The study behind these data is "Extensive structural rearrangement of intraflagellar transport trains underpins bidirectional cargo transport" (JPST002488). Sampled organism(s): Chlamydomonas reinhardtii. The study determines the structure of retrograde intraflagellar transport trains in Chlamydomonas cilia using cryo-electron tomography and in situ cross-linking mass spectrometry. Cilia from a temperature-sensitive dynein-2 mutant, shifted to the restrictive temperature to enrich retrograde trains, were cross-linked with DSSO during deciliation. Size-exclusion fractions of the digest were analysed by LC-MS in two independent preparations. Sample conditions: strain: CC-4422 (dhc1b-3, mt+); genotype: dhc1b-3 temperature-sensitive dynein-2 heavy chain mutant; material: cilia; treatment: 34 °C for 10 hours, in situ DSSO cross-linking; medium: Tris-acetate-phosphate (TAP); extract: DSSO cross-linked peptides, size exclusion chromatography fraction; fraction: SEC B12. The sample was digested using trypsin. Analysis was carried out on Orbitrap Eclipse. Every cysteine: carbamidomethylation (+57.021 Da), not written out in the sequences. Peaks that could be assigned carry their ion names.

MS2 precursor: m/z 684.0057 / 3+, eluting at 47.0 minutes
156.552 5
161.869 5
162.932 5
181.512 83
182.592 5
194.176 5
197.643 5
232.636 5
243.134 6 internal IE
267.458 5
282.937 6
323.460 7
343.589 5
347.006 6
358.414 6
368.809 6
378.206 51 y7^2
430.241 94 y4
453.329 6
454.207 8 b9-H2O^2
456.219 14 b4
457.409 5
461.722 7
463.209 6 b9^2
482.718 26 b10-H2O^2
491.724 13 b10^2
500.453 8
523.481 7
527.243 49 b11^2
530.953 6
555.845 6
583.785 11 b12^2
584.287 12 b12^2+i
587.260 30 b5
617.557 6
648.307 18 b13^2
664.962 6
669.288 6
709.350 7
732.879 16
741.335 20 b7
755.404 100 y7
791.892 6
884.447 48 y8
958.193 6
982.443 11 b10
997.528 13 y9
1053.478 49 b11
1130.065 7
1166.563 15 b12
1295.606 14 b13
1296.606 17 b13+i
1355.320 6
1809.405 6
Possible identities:
1) RSPDMPGPSGAIEPLDPGTR [strong]
Elemental formula: C86H140N26O30S
Calculated monoisotopic mass: 2048.9949 Da
Matched intensity: 70%
Backbone bonds with an ion: 9 of 19
Protein: Uncharacterized protein (CHLRE_01g025400v5, A0A2K3E6E5)
Residues: 3750-3769
Taxon: Chlamydomonas reinhardtii